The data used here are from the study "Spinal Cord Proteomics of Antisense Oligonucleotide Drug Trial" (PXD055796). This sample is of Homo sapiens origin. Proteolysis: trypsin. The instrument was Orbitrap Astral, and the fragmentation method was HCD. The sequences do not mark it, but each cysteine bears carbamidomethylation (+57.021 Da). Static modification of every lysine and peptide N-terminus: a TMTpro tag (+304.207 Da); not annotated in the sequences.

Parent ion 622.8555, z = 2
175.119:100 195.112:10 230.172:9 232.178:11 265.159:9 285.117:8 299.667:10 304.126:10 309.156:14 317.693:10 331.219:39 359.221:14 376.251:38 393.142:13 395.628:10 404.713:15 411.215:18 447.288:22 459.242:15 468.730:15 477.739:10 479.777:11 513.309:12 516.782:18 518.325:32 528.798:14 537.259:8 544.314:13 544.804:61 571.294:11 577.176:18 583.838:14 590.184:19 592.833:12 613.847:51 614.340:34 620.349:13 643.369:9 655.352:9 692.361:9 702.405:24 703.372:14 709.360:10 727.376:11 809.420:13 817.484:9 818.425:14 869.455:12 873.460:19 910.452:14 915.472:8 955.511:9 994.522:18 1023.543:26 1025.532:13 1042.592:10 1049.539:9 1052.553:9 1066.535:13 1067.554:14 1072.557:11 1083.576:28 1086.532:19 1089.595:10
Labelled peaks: y1 (175.119); y2 (331.219); y6 (727.376); y8 (869.455); b1 (376.251); b2 (447.288); b3 (518.325); b5 (702.405); p-H2O++ (613.847); p-NH3++ (614.340)
First choice: AAAPSPDRR
Reliability: almost certain, 99%
Modified residues: only the fixed ones; Precursor error: +0.5 ppm; Explained intensity: 33%; Cleavages seen: 6 of 8; Taxon: Homo sapiens; Observed mass: 1243.696 Da